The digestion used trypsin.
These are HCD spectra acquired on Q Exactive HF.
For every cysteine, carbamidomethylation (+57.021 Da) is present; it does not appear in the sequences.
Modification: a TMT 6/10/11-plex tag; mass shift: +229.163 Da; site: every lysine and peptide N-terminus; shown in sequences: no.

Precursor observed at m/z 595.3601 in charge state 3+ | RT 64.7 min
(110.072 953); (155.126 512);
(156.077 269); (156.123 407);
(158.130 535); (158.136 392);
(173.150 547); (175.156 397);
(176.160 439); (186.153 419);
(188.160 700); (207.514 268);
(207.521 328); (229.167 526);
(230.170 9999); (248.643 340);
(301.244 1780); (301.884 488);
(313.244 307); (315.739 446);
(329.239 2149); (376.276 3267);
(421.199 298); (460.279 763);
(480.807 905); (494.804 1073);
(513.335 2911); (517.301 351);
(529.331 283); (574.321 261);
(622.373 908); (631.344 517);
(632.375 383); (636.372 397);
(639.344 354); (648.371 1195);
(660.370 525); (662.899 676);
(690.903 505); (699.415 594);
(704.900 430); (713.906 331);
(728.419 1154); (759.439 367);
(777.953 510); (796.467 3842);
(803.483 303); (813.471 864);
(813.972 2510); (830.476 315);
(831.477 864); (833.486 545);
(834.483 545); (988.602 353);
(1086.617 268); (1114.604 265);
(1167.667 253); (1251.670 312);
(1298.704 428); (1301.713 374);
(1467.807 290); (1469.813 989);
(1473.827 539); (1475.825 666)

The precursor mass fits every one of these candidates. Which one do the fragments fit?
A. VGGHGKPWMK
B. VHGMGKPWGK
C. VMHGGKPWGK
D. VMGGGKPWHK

D, peptide VMGGGKPWHK. Matches (b and y ions) = 4 for A, 4 for B, 6 for C and 15 for D.

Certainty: 99%
Annotation: 110.072 = imm(H); 230.170 = tag ion; 301.244 = a1; 329.239 = b1; 376.276 = y1; 421.199 = internal-PWH; 460.279 = b2; 494.804 = b6 2+; 513.335 = y2; 517.301 = b3; 529.331 = internal-GGGK; 574.321 = b4; 631.344 = b5; 636.372 = b8 2+; 662.899 = y8 2+; 699.415 = y3; 704.900 = b9 2+; 728.419 = y9 2+; 796.467 = y4; 988.602 = b6